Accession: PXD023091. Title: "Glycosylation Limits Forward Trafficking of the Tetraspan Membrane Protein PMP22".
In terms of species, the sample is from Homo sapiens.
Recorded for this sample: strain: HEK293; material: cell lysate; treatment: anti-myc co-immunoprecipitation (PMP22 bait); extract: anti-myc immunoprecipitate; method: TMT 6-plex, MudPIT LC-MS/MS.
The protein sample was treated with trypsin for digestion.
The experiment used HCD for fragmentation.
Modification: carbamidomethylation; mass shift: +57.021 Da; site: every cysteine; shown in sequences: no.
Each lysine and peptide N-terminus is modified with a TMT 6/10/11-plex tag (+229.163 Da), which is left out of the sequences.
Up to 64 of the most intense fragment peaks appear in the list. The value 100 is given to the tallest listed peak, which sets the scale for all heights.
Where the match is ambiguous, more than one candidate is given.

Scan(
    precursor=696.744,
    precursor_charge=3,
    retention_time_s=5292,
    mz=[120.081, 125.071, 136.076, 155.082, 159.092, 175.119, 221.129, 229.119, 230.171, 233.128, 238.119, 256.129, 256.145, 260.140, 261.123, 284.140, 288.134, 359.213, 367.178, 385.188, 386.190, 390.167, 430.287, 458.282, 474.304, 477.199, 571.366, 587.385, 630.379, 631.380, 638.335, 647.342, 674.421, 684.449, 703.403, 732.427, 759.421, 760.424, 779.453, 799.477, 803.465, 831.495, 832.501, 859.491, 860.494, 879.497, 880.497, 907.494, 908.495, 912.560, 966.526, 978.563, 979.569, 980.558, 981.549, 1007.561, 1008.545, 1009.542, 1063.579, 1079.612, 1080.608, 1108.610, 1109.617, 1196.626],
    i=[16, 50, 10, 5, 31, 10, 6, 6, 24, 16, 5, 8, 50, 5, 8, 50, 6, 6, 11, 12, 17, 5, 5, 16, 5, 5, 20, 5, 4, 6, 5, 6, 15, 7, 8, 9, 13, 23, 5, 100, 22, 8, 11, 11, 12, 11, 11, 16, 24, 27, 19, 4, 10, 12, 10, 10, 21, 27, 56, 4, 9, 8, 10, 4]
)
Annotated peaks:
- 136.076: immonium Y
- 175.119: y1
- 230.171: whole tag
- 359.213: b1
- 390.167: internal-PYE
- 430.287: a2
- 458.282: b2
- 474.304: y4
- 477.199: internal-PYES
- 571.366: b3
- 587.385: y5
- 674.421: y6
- 684.449: b4
- 799.477: b5
- 803.465: y7
- 912.560: b6
- 966.526: y8
- 1063.579: y9
Hits: {"EVILDLIPYESIVVTR": "very strong"}
Modified residues: only the fixed ones
Matched intensity: 37%
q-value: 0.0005
Protein: Sulfhydryl oxidase 2 (QSOX2, Q6ZRP7)
Residues: 225-240
Species: Homo sapiens
Measured neutral mass: 2087.210 Da